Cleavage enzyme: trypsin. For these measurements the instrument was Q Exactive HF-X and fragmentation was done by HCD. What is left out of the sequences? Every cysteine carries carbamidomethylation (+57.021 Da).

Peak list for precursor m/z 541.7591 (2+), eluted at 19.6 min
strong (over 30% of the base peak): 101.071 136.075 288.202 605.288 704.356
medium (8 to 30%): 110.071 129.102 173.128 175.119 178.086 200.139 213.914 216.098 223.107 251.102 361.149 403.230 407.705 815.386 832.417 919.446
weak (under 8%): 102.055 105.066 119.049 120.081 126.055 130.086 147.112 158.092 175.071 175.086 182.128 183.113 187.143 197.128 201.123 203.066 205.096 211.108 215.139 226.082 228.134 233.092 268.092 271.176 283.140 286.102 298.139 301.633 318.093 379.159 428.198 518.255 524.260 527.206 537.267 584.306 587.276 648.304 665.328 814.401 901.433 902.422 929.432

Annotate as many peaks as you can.
175.119: y1 +R
288.202: y2 +L
403.230: y3 +D
518.255: y4 +D
605.288: y5 +S
704.356: y6 +V
832.417: y7 +Q
919.446: y8 +S
251.102: b2 +YS
379.159: b3 +Q
158.092: y1-NH3
271.176: y2-NH3
587.276: y5-H2O
814.401: y7-H2O
815.386: y7-NH3
407.705: y7-H2O++
901.433: y8-H2O
902.422: y8-NH3
233.092: b2-H2O
361.149: b3-H2O
223.107: a2
175.071: internal SD-CO
200.139: internal QV-CO
203.066: internal SD
216.098: internal SQ
228.134: internal QV
318.093: internal SDD
101.071: immonium Q
136.075: immonium Y

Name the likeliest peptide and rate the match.
- YSQVSDDLR - 99%

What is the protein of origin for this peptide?
LOC398654 protein (LOC398654, Q08B14), residues 138 to 146.

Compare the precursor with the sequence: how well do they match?
From the calculated m/z, 541.7593, an error of -0.3 ppm follows.